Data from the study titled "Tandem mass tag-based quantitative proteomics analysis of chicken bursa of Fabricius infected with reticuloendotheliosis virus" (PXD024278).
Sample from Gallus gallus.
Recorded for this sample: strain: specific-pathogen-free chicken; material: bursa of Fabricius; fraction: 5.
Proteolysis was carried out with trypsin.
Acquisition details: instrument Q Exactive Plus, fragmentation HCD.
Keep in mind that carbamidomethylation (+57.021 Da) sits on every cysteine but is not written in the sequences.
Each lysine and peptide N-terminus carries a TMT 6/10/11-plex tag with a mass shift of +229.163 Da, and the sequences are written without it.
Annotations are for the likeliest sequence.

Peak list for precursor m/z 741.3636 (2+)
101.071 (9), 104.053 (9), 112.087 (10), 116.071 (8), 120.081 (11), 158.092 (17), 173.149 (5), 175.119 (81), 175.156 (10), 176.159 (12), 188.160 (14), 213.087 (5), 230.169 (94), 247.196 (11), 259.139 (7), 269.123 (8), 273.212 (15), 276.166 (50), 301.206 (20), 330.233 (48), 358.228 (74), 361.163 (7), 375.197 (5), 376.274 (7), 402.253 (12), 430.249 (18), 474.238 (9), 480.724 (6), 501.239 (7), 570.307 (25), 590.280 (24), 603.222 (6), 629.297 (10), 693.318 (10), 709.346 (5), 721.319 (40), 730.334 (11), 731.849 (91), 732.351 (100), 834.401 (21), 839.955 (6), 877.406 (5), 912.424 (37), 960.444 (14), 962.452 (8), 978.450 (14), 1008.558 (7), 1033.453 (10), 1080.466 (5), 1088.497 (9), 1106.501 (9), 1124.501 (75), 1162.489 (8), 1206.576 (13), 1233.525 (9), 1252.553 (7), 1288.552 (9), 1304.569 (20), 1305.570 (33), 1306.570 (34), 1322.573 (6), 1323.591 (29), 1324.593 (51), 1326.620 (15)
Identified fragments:
  175.119 y(1)
  276.166 y(2)
  912.424 y(7)
  1124.501 y(9)
  358.228 b(1)
  570.307 b(3)
  730.334 b(4)
  877.406 b(5)
  978.450 b(6)
  158.092 y(1)-NH3
  259.139 y(2)-NH3
  1106.501 y(9)-H2O
  960.444 b(6)-H2O
  330.233 a(1)
  213.087 internal PN[Deamidated]
  101.071 imm(Q)
  112.087 imm(R-NH3)
  120.081 imm(F)
  230.169 tag ion
Candidates, best first:
1. QPN[Deamidated]CFTVETR (0.99)
Modifications: deamidation on N3
Formula: C60[13C]4H101N16[15N]O21S
Precursor error: -3.8 ppm
Backbone bonds with an ion: 7 of 9
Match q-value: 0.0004
Neutral mass: 1480.713 Da
Order not fixed by the main ion series: P2-N3, V7-E8